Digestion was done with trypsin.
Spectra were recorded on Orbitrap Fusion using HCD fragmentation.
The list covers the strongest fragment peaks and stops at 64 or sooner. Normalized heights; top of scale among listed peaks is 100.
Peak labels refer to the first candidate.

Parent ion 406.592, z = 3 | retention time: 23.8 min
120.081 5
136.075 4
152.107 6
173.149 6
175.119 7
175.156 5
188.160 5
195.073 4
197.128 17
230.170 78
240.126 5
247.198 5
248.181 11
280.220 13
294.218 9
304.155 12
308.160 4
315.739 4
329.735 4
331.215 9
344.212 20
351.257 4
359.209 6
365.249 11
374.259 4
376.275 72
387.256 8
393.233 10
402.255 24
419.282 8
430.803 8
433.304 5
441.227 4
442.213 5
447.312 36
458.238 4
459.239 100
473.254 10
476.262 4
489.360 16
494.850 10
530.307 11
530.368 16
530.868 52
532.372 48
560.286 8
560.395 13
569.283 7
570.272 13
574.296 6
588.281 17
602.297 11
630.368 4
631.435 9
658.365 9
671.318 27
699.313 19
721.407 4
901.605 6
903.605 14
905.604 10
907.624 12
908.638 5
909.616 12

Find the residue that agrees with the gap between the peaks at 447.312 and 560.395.
The difference is 113.083, which corresponds to leucine or isoleucine (L/I), residue mass 113.084.

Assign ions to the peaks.
tag ion = 230.170, b1 = 331.215, a2 = 374.259, y1 = 376.275, b2 = 402.255, y2 = 447.312, b3 = 530.307, y3 = 560.395, b4 = 658.365

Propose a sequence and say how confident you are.
#1 [TMT6plex]-TAQQIAK[TMT6plex] (confidence 95%)

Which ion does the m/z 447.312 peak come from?
The peak at m/z 447.312 is assigned to y2, which represents the last 2 residues (AK), charge 1+.

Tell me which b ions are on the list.
b1, b2, b3 and b4.

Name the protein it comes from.
RNA-binding protein 5 (RBM5, P52756), residues 536 to 542 (not unique: other genes encoding it, 1).